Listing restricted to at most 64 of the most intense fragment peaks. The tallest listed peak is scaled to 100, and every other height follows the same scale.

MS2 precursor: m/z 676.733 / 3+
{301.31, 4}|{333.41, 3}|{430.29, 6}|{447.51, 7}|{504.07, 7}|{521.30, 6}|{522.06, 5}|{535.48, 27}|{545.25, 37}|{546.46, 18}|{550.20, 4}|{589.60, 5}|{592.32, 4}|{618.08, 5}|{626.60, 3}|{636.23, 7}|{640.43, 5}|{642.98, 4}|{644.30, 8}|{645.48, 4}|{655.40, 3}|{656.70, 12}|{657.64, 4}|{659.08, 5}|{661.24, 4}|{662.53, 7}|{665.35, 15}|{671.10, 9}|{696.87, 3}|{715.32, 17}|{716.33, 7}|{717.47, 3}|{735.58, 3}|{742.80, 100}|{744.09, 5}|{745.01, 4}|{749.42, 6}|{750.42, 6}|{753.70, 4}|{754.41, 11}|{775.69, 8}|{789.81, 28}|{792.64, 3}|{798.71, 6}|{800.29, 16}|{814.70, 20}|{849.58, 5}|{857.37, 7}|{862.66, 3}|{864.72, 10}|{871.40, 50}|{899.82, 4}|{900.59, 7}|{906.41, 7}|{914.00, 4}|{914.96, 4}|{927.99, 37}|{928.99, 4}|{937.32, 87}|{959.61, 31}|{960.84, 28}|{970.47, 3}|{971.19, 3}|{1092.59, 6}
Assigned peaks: 301.31 b1, 430.29 b2, 535.48 b8(2+), 545.25 b3, 636.23 y5, 640.43 b10(2+), 644.30 b4, 645.48 b4 M+1, 671.10 p-H2O(3+), 696.87 b11(2+), 715.32 b5, 716.33 b5 M+1, 742.80 y13(2+), 749.42 y6, 754.41 b12(2+), 789.81 b13(2+), 800.29 y14(2+), 864.72 y15(2+), 871.40 b14(2+), 927.99 b15(2+), 959.61 y8
Top hit: (+229.16)-AEDVAVVRPLLNAYLR
Conf.: secure
Runners-up: n/a
Mods: a TMT 6/10/11-plex tag on the N-terminus | Formula: C89[13C]4H155N24[15N]O25 | Backbone bonds with an ion: 12 of 15 | From protein: Glycylpeptide N-tetradecanoyltransferase (PAPYR_1503, A0ABQ8URS0) | Position in protein: 146-161 | Taxon: Paratrimastix pyriformis | Order taken from the database: V6-R8, P9-L10

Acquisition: Taxonomy: Paratrimastix pyriformis. Conditions of this sample: material: cells; tmt channels: differential centrifugation subcellular fractions (LOPIT). enzyme=trypsin. Instrument: Orbitrap Fusion; fragmentation: CID. Fragment masses are of low resolution, good to about 0.5 m/z.